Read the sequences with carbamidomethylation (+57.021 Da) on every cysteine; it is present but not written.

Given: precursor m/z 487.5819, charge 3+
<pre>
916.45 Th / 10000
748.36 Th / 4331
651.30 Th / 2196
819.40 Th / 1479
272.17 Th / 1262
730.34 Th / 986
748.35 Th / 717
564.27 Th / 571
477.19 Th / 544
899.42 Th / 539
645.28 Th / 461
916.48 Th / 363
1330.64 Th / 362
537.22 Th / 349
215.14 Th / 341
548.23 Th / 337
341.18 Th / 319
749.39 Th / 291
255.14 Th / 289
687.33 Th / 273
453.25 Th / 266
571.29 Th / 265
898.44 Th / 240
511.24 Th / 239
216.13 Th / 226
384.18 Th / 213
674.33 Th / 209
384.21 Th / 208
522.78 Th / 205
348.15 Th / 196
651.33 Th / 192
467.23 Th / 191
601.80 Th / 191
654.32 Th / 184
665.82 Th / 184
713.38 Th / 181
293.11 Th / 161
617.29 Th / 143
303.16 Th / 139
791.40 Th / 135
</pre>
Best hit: LESSKPAPSYEPR (prob. 99%)
Modifications: none; Calculated monoisotopic mass: 1459.7307 Da; Explained intensity: 84%; Bond coverage: 8 of 12; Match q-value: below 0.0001; Measured neutral mass: 1459.724 Da
Ions assigned: [(272.17, "y2"), (564.27, "y4"), (651.30, "y5"), (748.36, "y6"), (819.40, "y7"), (916.45, "y8"), (522.78, "y9++"), (674.33, "y12++"), (713.38, "b7"), (255.14, "y2-NH3"), (384.18, "y3-NH3"), (730.34, "y6-H2O"), (898.44, "y8-H2O"), (899.42, "y8-NH3"), (1330.64, "y12-NH3"), (665.82, "y12-NH3++"), (215.14, "a2"), (216.13, "SK internal"), (293.11, "YE internal"), (303.16, "SSK internal"), (477.19, "PSYE internal"), (645.28, "PAPSYE internal")]

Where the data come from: The peptides come from proteins digested with trypsin. Acquisition was done on timsTOF Pro.